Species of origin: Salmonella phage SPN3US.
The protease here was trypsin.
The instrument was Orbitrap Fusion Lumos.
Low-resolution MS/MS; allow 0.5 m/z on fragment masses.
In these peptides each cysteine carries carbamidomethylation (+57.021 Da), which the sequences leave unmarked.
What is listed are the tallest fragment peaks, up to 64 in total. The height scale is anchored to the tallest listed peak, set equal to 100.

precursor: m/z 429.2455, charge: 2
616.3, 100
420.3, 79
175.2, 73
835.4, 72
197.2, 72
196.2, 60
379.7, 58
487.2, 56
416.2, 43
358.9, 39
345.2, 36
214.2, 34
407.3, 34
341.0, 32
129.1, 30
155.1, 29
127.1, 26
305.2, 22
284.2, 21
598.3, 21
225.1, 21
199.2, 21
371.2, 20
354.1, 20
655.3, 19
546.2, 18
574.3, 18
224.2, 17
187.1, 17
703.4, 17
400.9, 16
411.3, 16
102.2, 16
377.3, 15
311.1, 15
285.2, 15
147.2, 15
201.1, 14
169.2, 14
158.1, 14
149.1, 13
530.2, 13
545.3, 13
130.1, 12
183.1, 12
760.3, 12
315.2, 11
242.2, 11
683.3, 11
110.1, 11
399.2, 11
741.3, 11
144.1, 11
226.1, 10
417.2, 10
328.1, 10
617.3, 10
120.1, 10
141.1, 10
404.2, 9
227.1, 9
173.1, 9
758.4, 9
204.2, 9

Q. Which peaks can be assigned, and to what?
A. 175.2 y1 +R, 345.2 y3 +GL, 416.2 y4 +A, 487.2 y5 +A, 616.3 y6 +E, 242.2 b2 +QI, 371.2 b3 +E, 683.3 b7, 158.1 y1-NH3, 224.2 b2-H2O, 225.1 b2-NH3, 354.1 b3-NH3, 214.2 a2, 420.3 p-H2O^2, 417.2 y4 iso1, 617.3 y6 iso1

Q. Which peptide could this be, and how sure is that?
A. QIEAAGLR
Posterior probability: 0.99

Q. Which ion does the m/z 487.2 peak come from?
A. It is y5 at m/z 487.2: the last 5 residues (AAGLR), charge 1+.

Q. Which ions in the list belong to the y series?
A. y1, y3, y4, y5 and y6.

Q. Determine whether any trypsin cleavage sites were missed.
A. None were missed.